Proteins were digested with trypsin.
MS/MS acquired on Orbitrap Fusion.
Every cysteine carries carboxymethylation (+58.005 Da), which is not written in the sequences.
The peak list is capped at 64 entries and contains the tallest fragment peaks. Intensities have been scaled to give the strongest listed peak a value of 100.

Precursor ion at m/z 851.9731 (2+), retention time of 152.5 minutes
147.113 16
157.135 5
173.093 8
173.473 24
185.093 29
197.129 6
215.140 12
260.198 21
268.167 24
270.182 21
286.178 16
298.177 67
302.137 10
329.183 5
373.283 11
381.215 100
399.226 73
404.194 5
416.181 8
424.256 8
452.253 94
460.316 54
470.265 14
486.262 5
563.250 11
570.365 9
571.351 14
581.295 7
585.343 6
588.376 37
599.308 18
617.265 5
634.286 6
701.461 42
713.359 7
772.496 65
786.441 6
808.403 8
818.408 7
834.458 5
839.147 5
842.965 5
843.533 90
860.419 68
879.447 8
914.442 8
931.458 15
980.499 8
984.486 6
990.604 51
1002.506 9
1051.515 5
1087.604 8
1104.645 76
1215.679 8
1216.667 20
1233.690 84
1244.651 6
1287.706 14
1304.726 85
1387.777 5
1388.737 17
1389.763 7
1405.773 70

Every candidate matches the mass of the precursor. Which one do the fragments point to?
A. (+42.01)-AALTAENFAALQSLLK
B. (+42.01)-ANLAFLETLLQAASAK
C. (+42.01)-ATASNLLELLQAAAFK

The answer is A.

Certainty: 99%
Fragment ions: 147.113 y1 +K; 260.198 y2 +L; 373.283 y3 +L; 460.316 y4 +S; 588.376 y5 +Q; 701.461 y6 +L; 772.496 y7 +A; 843.533 y8 +A; 990.604 y9 +F; 1104.645 y10 +N; 1233.690 y11 +E; 1304.726 y12 +A; 1405.773 y13 +T; 185.093 b2 +(+42.01)-AA; 298.177 b3 +L; 399.226 b4 +T; 470.265 b5 +A; 599.308 b6 +E; 860.419 b8 +NF; 931.458 b9 +A; 570.365 y5-H2O; 571.351 y5-NH3; 1215.679 y11-H2O; 1216.667 y11-NH3; 1287.706 y12-NH3; 1387.777 y13-H2O; 1388.737 y13-NH3; 786.441 y15-H2O^2+; 381.215 b4-H2O; 452.253 b5-H2O; 581.295 b6-H2O; 984.486 b10-H2O; 270.182 a3; 842.965 precursor-H2O^2+; 173.093 internal TA; 197.129 internal LT-H2O; 215.140 internal LT; 268.167 internal ALT-H2O; 286.178 internal ALT; 302.137 internal TAE; 329.183 internal LQS; 404.194 internal NFAA; 416.181 internal TAEN